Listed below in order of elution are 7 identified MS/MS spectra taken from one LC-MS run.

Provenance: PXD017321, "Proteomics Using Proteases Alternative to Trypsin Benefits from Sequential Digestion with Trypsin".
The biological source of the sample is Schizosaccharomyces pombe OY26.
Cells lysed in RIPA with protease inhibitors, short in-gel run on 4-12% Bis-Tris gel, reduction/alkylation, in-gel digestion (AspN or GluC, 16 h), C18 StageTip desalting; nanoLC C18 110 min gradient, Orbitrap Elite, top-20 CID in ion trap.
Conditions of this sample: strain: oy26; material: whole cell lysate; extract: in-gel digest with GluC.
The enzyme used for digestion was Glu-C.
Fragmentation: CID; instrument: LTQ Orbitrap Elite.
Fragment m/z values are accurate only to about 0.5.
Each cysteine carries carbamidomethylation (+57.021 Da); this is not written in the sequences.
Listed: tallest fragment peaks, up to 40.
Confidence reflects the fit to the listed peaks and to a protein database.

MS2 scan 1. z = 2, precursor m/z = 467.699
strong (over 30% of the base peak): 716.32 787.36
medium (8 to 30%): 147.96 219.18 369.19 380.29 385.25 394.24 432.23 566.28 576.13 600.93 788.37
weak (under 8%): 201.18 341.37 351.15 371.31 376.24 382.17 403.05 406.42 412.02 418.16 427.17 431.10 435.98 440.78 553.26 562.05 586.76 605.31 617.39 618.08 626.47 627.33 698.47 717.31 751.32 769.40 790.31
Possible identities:
1. GSSHPSYAE	99%
Monoisotopic mass: 933.3828 Da; Share of listed intensity explained: 66%; Backbone bonds with an ion: 5 of 8; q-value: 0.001; Order taken from the database: G1-S2, S3-H4, P5-S6
Assignments:
147.96 y1
201.18 y2-H2O
219.18 y2
351.15 b4-H2O
369.19 b4
382.17 y3
385.25 b8-H2O++
394.24 b8++
553.26 b6
566.28 y5
716.32 b7
717.31 b7 isotope
769.40 b8-H2O
787.36 b8
788.37 b8 isotope
790.31 y7

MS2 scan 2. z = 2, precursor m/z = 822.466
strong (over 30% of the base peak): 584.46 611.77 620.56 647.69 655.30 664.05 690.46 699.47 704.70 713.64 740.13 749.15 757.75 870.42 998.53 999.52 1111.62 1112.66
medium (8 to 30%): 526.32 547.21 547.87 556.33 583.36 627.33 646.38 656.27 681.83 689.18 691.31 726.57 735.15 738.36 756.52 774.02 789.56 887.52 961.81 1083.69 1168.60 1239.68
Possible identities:
1. IRKWATNKLGASVAE	99%
Monoisotopic mass: 1642.9155 Da; Share of listed intensity explained: 38%; Backbone bonds with an ion: 8 of 14; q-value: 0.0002; Order taken from the database: I1-A5, V13-E15
Assignments:
556.33 a4
627.33 a5
646.38 y7
655.30 b5
656.27 b5 isotope
664.05 b12++
738.36 b6-H2O
756.52 b6
870.42 b7
998.53 b8
999.52 b8 isotope
1111.62 b9
1112.66 b9 isotope
1168.60 b10
1239.68 b11

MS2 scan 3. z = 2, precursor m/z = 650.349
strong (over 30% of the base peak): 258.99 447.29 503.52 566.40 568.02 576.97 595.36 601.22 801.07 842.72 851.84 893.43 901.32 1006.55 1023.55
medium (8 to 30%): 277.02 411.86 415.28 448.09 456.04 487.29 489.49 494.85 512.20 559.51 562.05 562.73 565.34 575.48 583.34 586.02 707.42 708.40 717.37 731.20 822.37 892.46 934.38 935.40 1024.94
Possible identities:
1. QQKVVAANAIEE	99%
Monoisotopic mass: 1298.6830 Da; Share of listed intensity explained: 25%; Backbone bonds with an ion: 4 of 11; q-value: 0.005; Order taken from the database: Q1-V5, N8-I10
Assignments:
277.02 y2
565.34 b5-H2O
566.40 b5-NH3
575.48 y5
576.97 b11++
583.34 b5
707.42 b7-H2O
708.40 b7-NH3
717.37 y7
822.37 b8-NH3
892.46 b9-H2O
1023.55 b10

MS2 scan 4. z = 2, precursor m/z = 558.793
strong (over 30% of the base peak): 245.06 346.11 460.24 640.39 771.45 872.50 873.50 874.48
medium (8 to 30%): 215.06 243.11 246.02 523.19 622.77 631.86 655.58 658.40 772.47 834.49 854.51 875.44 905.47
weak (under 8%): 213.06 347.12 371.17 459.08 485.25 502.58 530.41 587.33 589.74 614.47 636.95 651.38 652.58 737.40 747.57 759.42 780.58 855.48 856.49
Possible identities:
1. LEDTKAITPE	99%
Monoisotopic mass: 1115.5710 Da; Share of listed intensity explained: 68%; Backbone bonds with an ion: 6 of 9; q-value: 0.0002; Order taken from the database: L1-E2, T4-K5, A6-I7
Assignments:
215.06 a2
243.11 b2
245.06 y2
346.11 y3
485.25 b9++
530.41 y5
587.33 b5
640.39 b6-H2O
658.40 y6 or b6
759.42 y7
771.45 b7
772.47 b7 isotope
854.51 b8-H2O
872.50 b8
873.50 b8 isotope
874.48 y8
875.44 y8 isotope

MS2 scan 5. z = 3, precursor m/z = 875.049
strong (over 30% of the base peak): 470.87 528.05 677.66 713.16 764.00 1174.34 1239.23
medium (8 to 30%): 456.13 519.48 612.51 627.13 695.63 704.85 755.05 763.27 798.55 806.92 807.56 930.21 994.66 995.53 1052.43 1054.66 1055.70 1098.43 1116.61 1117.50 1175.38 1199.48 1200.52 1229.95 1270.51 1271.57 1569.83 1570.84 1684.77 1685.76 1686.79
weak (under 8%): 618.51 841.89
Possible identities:
1. KVRIDNNVDPTTATSMDEDEDEE	99%
Monoisotopic mass: 2622.1239 Da; Share of listed intensity explained: 51%; Backbone bonds with an ion: 13 of 22; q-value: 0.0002; Order taken from the database: K1-D5, N6-V8, P10-T11, M16-D17
Assignments:
528.05 b9++
612.51 b5
627.13 b11++
677.66 b12++
713.16 b13++
806.92 b15++
930.21 b17++
994.66 b18++
1052.43 b19++
1054.66 b9
1055.70 b9 isotope
1098.43 y9
1116.61 b20++
1174.34 b21++
1199.48 y10
1200.52 y10 isotope
1270.51 y11
1271.57 y11 isotope
1684.77 y15

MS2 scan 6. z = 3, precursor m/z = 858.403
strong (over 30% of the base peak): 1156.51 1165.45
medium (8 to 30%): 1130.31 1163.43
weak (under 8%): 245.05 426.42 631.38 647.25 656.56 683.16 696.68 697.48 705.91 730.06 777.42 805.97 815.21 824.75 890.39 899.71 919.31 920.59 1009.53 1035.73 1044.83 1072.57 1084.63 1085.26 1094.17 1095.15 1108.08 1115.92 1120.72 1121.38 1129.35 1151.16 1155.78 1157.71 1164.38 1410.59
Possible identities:
1. VEMQWGHIGWSVPSAMGYAVAAPE	90%
Monoisotopic mass: 2572.1879 Da; Share of listed intensity explained: 68%; Backbone bonds with an ion: 5 of 23; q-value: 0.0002; Order taken from the database: V1-V12, P13-M16, G17-V20, P23-E24
Assignments:
245.05 y2
705.91 b12++
777.42 y8
1094.17 b20++
1120.72 b21-H2O++
1129.35 b21++
1156.51 b22-H2O++ or b22-NH3++
1163.43 y12
1164.38 y12 isotope
1165.45 b22++
1410.59 b12

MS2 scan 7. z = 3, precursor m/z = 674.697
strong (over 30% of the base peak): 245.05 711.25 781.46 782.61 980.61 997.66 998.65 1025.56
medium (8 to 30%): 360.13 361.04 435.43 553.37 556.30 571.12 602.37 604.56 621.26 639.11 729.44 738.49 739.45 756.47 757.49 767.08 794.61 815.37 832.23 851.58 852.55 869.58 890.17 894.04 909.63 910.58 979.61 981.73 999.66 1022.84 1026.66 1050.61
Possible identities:
1. VTINQSLLQPLNVEIDPE	90%
Monoisotopic mass: 2021.0681 Da; Share of listed intensity explained: 53%; Backbone bonds with an ion: 8 of 17; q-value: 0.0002; Order taken from the database: V1-Q5, S6-L7, P10-L11, N12-V13, E14-I15, P17-E18
Assignments:
245.05 y2
360.13 y3
361.04 y3 isotope
556.30 b5
602.37 y5
604.56 b11++
711.25 b13++
738.49 b7-H2O
756.47 b7
757.49 b7 isotope
815.37 y7
832.23 b15++
851.58 b8-H2O
869.58 b8
979.61 b9-H2O
997.66 b9
998.65 b9 isotope
1025.56 y9
1026.66 y9 isotope